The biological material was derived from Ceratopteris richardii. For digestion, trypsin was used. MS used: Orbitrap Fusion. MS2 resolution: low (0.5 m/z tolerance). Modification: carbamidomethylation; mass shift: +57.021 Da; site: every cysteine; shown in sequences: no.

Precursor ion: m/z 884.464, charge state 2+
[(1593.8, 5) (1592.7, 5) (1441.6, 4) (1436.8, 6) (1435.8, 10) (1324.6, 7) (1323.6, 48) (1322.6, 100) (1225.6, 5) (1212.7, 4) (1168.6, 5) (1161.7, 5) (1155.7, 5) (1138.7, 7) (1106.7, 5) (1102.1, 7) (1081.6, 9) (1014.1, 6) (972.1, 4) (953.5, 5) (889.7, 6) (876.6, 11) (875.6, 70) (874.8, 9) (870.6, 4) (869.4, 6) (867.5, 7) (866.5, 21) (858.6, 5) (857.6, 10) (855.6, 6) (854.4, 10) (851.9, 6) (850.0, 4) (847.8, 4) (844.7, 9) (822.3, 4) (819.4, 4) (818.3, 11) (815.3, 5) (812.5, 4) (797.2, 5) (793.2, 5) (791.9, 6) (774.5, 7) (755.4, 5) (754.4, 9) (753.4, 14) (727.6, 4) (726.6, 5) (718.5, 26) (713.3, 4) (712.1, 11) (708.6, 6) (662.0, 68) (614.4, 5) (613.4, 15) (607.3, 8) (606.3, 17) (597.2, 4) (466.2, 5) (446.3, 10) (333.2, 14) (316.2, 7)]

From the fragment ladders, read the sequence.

Given a precursor m/z of 884.464 and a charge of 2+, the neutral mass equals 1766.913 Da.

y series | from C-terminus | start H2O + H+ (19.018):
y? 466.2: +447.2 = unidentified residues
y? 613.4: +147.2 = F
y? 726.6: +113.2 = L/I
y? 854.4: +127.8 = K/Q
y? 953.5: +99.1 = V
y? 1081.6: +128.1 = K/Q
y? 1168.6: +87.0 = S
y? 1225.6: +57.0 = G
y? 1322.6: +97.0 = P
y? 1435.8: +113.2 = L/I
From the final y ion to the full peptide (MH+): 332.1 = unidentified residues

b series, N-terminal residue first, counted from a proton (1.007):
b? 333.2: +332.2 = unidentified residues
b? 446.3: +113.1 = L/I
b? 815.3: +369.0 = unidentified residues
b? 1155.7: +340.4 = unidentified residues
b? 1593.8: +438.1 = unidentified residues
Remaining mass between the last b ion and MH+ - H2O: 156.1 = R

Between the cleavages of b 1593.8 and y 466.2, by the precursor mass: 291.1 = a gap consistent with C(+57.02) + M, or K/Q + Y

Putting the steps together: (332.2 Da)LPGS(K/Q)V(K/Q)LF(291.1 Da)R. This is not a full sequence. L = Leu or Ile.

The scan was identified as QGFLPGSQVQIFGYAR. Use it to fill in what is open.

QGF accounts for the 332.2 gap (calc. 332.148).
GYA accounts for the 291.1 gap (calc. 291.122).
Calculated mass 1766.910 Da; observed 1766.913 Da.

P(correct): 0.99
Ions assigned: 316.2 [b3-NH3], 333.2 [b3], 446.3 [b4], 466.2 [y4], 613.4 [y5], 614.4 [y5 13C], 662.0 [y12++], 718.5 [y13++], 726.6 [y6], 791.9 [y14++], 815.3 [b8], 854.4 [y7], 875.6 [parent-H2O++], 953.5 [y8], 1081.6 [y9], 1138.7 [b11-NH3], 1155.7 [b11], 1168.6 [y10], 1225.6 [y11], 1322.6 [y12], 1323.6 [y12 13C], 1435.8 [y13], 1436.8 [y13 13C], 1593.8 [b15]